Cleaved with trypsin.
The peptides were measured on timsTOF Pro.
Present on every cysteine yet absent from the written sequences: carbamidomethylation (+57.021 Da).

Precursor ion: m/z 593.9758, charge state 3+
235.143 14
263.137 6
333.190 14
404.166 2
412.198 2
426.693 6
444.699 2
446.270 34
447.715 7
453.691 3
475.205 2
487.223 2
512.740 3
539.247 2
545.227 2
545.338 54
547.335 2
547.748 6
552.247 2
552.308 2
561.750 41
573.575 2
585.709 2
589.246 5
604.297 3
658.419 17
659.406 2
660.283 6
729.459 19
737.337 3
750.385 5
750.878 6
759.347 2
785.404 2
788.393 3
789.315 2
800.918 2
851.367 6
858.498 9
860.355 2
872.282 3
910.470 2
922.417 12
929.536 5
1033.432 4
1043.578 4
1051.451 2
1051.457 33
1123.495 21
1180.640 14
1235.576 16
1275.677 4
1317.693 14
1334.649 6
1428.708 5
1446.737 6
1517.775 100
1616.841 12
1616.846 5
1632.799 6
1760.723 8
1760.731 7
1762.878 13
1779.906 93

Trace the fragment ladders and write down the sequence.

Since the precursor at m/z 593.9758 has charge 3+, its neutral mass is 1778.906 Da.

y series from the C-terminal end, starting value H2O + H+ (19.018):
y ion 333.190: +314.172 = a gap that fits K + W (order open)
y ion 446.270: +113.080 = L/I
y ion 545.338: +99.068 = V
y ion 658.419: +113.081 = L/I
y ion 729.459: +71.040 = A
y ion 858.498: +129.039 = E
y ion 929.536: +71.038 = A
y ion 1043.578: +114.042 = N
y ion 1180.640: +137.062 = H
y ion 1317.693: +137.053 = H
y ion 1446.737: +129.044 = E
y ion 1517.775: +71.038 = A
y ion 1616.846: +99.071 = V
Delta (MH+ - last y): 163.07 = Y

For the b series, read from the N-terminus and start from a proton (1.007):
b2 263.137: +262.130 = a gap that fits V + Y (order open)
b ion 737.337: +474.200 = an open gap
b ion 851.367: +114.030 = N
b ion 922.417: +71.050 = A
b ion 1051.457: +129.040 = E
b ion 1235.576: +184.119 = a gap that fits A + L/I (order open)
b ion 1334.649: +99.073 = V

Partial sequence: YVAEHHNAEALVL[gap 314.172]. I and L are not distinguished.

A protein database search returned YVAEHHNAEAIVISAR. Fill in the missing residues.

- SAR: calculated 314.170, observed 314.172
The whole peptide comes to 1778.906 Da, against 1778.906 measured.

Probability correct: 99%
Marked peaks:
y3+: 333.190
y4+: 446.270
y5+: 545.338
y6+: 658.419
y7+: 729.459
y8+: 858.498
y9+: 929.536
y10+: 1043.578
y11+: 1180.640
y12+: 1317.693
y13+: 1446.737
y14+: 1517.775
y15+: 1616.846
b2+: 263.137
b6+: 737.337
b7+: 851.367
b8+: 922.417
b9+: 1051.457
b10++: 561.750
b11+: 1235.576
b12+: 1334.649
y14-H2O++: 750.385
y14-NH3++: 750.878
a2+: 235.143
precursor+: 1779.906
internal EHH: 404.166
internal AEHH: 475.205